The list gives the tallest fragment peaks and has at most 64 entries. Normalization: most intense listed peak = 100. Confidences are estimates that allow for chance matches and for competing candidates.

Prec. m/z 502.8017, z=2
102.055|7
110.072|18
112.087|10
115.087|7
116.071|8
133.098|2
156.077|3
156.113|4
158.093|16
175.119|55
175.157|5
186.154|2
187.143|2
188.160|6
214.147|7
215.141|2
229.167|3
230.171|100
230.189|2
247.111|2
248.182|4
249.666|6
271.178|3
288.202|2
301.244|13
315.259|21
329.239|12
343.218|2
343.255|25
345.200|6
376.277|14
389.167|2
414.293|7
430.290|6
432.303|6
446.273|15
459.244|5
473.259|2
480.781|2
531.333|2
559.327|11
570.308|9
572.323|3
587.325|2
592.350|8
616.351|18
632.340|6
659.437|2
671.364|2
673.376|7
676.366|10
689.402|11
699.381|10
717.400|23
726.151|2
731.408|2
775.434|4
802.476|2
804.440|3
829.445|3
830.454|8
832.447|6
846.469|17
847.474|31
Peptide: [TMT6plex]-VTEGTIR
Assignment confidence: 0.98
Formula: C40[13C]4H78N11[15N]O14
Monoisotopic mass: 1003.5865 Da
Error: +2.3 ppm
Bonds covered: 6 of 6
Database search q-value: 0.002
From protein: Band 4.1-like protein 2 (EPB41L2, O43491)
Location: 762-768
Species: Homo sapiens
Neutral mass: 1003.589 Da
Order not shown by the fragments: none
Assigned peaks: 102.055 E immonium; 112.087 R-NH3 immonium; 158.093 y1-NH3; 175.119 y1; 230.171 tag ion; 271.178 y2-NH3; 288.202 y2; 301.244 a1; 329.239 b1; 389.167 int(TEGT); 430.290 b2; 446.273 y4; 531.333 a3; 559.327 b3; 616.351 b4; 676.366 y6; 689.402 a5; 699.381 b5-H2O; 717.400 b5

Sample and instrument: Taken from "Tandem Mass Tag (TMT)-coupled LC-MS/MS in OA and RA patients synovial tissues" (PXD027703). Sample origin: Homo sapiens. Experimental condition: run type: fraction series; material: synovial tissue; mixed groups: rheumatoid arthritis pools and osteoarthritis pools; extract: high pH reversed-phase peptide fraction. Enzymatic digestion was performed using trypsin. Tandem mass spectra were obtained on Q Exactive by means of HCD fragmentation.